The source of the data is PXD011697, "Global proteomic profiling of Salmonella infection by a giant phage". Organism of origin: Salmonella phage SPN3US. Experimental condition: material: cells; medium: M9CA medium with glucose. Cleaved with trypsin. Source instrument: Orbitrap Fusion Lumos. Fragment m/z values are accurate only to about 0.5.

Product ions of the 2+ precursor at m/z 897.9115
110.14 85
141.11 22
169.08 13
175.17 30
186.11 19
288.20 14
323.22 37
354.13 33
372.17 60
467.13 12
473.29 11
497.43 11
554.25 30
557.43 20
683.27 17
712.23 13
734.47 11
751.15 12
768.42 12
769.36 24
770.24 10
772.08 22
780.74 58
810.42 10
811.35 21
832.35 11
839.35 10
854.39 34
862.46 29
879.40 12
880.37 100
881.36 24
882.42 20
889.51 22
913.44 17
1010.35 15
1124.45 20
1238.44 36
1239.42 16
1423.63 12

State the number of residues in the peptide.
The peptide has 14 residues.

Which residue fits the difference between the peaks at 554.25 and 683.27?
Here the gap is 129.02, a match for glutamate (E) with its residue mass of 129.04.

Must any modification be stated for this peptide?
Yes. What should be reported: carbamidomethylation on K4.

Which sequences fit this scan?
AYHK(cam)NNQAQESYER
Assignment confidence: highly likely, 90%

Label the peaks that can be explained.
110.14: H immonium; 175.17: y1; 354.13: b3-H2O; 372.17: b3; 467.13: y3; 554.25: y4; 683.27: y5; 712.23: y11 2+; 768.42: b6-NH3; 772.08: y12-H2O 2+; 780.74: y12 2+; 811.35: y6; 862.46: y13 2+; 882.42: y7; 913.44: b7; 1010.35: y8; 1124.45: y9; 1238.44: y10; 1239.42: y10 M+1; 1423.63: y11

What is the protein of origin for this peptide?
Uncharacterized protein (SPN3US_0054, G5DEE7), residues 335 to 348.

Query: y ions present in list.
y1, y3, y4, y5, y6, y7, y8, y9, y10, y11, y12 and y13.

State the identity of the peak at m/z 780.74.
mz=780.74; ion=y12 2+; description=the last 12 residues (HKNNQAQESYER), charge 2+

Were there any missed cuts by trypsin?
None present.